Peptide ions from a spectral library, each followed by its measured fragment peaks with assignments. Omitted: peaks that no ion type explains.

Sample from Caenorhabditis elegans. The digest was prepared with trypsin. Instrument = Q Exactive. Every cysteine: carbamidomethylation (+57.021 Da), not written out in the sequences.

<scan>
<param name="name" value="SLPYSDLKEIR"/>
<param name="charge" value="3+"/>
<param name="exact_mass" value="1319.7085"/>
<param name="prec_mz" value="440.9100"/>
<mz_values>102.055 136.076 173.128 201.123 288.202 329.716 374.206 417.247 430.747 463.183 512.276 545.341 560.803 658.422 773.447 860.481 1023.544</mz_values>
<intensity_values>15.5 39.4 100.0 17.8 17.9 23.1 11.3 12.8 11.3 16.9 17.2 9.7 33.8 8.6 6.7 25.9 12.9</intensity_values>
<assignment>"imm. E" "imm. Y" "a2" "b2" "y2" "y5++" "y9+++" "y3" "y7++" "int. PYSD" "y8++" "y4" "y9++" "y5" "y6" "y7" "y8"</assignment>
</scan>
Match probability: 0.99

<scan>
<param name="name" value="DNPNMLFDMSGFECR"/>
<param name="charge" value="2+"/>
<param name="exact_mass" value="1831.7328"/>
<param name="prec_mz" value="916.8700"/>
<mz_values>175.119 343.142 424.148 668.281 685.294 755.307 886.361 1001.382 1148.448 1261.522</mz_values>
<intensity_values>13.6 16.0 21.1 22.2 12.5 14.9 21.9 46.0 100.0 47.5</intensity_values>
<assignment>"y1" "int. PNM" "b4-NH3" "y5" "b6" "y6" "y7" "y8" "y9" "y10"</assignment>
</scan>
Match probability: 0.99